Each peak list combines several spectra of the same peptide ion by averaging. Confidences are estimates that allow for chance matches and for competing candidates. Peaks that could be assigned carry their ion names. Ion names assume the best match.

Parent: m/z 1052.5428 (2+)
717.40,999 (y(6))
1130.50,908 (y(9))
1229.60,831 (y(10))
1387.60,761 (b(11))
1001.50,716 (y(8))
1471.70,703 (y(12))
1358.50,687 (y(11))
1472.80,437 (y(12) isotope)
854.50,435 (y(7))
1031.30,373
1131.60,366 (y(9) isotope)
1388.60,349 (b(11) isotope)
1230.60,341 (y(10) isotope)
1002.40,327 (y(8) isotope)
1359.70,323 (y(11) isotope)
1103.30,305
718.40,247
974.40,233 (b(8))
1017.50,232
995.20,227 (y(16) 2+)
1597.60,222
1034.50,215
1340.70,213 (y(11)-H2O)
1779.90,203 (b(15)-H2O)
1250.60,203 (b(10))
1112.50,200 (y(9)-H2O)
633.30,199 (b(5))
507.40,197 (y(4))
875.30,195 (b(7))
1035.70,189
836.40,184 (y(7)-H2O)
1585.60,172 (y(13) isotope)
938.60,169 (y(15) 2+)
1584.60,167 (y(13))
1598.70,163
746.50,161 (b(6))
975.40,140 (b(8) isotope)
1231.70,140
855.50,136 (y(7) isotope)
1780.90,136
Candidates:
1. DLYQILEVEFHPLSIC[Carbamidomethyl]K (very strong, 99%)
PTMs: carbamidomethylation on C16; Theoretical neutral mass: 2103.0711 Da; Protein: Eukaryotic translation initiation factor 3 subunit A (tif32, O74760); Residues: 382-398; Order not shown by the fragments: Y3-Q4, P12-L13, S14-K17

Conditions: The specimen is from Schizosaccharomyces pombe. Which fragmentation method? CID. Fragment m/z values are accurate only to about 0.5.